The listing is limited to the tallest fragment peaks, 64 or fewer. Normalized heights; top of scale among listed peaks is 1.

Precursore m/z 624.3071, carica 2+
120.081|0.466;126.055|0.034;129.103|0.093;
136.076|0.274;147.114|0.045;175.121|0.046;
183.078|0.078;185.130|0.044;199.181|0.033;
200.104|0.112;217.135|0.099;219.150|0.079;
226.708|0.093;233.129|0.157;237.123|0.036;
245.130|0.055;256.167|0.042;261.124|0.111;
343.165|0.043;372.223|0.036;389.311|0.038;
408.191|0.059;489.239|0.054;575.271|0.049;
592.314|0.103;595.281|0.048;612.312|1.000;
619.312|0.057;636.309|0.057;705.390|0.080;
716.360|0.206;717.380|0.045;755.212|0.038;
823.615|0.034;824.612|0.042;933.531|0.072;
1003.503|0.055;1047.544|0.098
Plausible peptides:
1. FPYLDPPNER (0.90)
Mods: none | Calculated monoisotopic mass: 1246.5982 Da | Error: +1.1 ppm | Bond coverage: 4 of 9 | Protein match: Probable ATP-dependent RNA helicase DHX40 (DHX40, Q8IX18) | Protein positions: 449-458 | Precursor neutral mass: 1246.600 Da
Annotated peaks:
| m/z | ion |
|---|---|
| 175.121 | y1 |
| 612.312 | y5 |
| 1003.503 | y8 |
| 245.130 | b2 |
| 408.191 | b3 |
| 636.309 | b5 |
| 595.281 | y5-NH3 |
| 217.135 | a2 |
| 233.129 | int. PY-CO |
| 261.124 | int. PY |
| 489.239 | int. PYLD |
| 120.081 | immonium F |
| 136.076 | immonium Y |

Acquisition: Sample source (organism): Homo sapiens. Sample conditions: strain: HEK293T; material: nuclear extract; extract: pull-down with biotinylated G4-containing core promoter DNA; treatment: TMPyP4; dose: 20 µM. Proteins were subjected to digestion with trypsin. Instrument and fragmentation method: Orbitrap Exploris 480, HCD.